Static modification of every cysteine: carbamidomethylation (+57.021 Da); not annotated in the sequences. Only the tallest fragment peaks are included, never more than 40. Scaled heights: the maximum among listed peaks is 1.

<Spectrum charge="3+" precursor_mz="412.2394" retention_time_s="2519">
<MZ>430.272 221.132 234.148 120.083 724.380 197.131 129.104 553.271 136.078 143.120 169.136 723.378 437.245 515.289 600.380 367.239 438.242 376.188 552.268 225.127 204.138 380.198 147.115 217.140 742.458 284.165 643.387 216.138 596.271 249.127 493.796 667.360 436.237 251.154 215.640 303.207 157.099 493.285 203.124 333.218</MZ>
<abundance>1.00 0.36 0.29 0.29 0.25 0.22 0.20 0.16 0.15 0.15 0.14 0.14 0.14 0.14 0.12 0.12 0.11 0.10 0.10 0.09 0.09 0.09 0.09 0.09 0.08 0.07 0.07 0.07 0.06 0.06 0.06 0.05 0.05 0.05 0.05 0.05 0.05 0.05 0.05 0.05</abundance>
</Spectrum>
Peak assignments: y1 +K (147.115), y3 +GV (303.207), y5 +PD (515.289), y6 +K (643.387), y7 +V (742.458), y9++ +IM (493.796), b2 +TF (249.127), y1-H2O (129.104), a2 (221.132), immonium F (120.083)
Candidate sequences:
  TFIMVKPDGVK (99%)
Formula: C57H95N13O15S
Mass error: +13.9 ppm
Intensity explained: 25%
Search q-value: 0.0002
Organism: Brochothrix thermosphacta
Residues whose order the peaks leave open: T1-F2, I3-M4, P7-D8, G9-V10

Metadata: Sample conditions: material: bacterial cells; medium: meat simulation medium; time: exponential growth phase. Digestion of the proteins employed trypsin. Run on Q Exactive HF-X, fragmented with HCD.